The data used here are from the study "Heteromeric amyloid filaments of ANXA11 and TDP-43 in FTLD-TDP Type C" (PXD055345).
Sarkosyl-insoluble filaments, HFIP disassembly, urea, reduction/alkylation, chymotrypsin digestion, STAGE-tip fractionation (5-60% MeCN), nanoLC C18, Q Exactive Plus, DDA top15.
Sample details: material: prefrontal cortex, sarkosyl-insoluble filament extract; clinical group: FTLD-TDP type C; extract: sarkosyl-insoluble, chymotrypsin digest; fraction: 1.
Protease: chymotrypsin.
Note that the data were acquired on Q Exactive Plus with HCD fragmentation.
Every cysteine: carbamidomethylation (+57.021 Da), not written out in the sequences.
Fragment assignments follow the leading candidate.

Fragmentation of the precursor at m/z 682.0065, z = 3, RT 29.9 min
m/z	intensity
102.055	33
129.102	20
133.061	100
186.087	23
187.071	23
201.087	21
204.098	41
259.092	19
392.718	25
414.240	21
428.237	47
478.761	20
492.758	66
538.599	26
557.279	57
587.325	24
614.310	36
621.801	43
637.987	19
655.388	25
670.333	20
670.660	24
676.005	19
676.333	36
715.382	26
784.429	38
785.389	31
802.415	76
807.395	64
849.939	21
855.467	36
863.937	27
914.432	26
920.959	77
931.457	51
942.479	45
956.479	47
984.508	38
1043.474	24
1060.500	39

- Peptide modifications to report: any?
  None to report.

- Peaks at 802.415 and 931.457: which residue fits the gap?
  It works out to 129.042, which fits glutamate (E) (residue mass 129.043).

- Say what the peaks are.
  133.061 [y1] | 204.098 [y2] | 587.325 [y5] | 715.382 [y6] | 802.415 [y7] | 931.457 [y8] | 1060.500 [y9] | 655.388 [b5] | 784.429 [b6] | 392.718 [b6++] | 855.467 [b7] | 428.237 [b7++] | 984.508 [b8] | 492.758 [b8++] | 557.279 [b9++] | 621.801 [b10++] | 807.395 [b13++] | 863.937 [b14++] | 920.959 [b15++] | 956.479 [b16++] | 186.087 [y2-H2O] | 187.071 [y2-NH3] | 785.389 [y7-NH3] | 914.432 [y8-NH3] | 1043.474 [y9-NH3] | 676.005 [precursor-H2O+++] | 676.333 [precursor-NH3+++] | 201.087 [internal EA] | 259.092 [internal EE] | 102.055 [imm(E)]

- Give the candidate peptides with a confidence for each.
  KRQLEEAEEESQRINAN (99%)

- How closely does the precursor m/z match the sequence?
  Referenced to the computed m/z of 682.0066, the error is -0.2 ppm.

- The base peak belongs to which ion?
  That's y1 at m/z 133.061, in other words the last residue (N), charge 1+.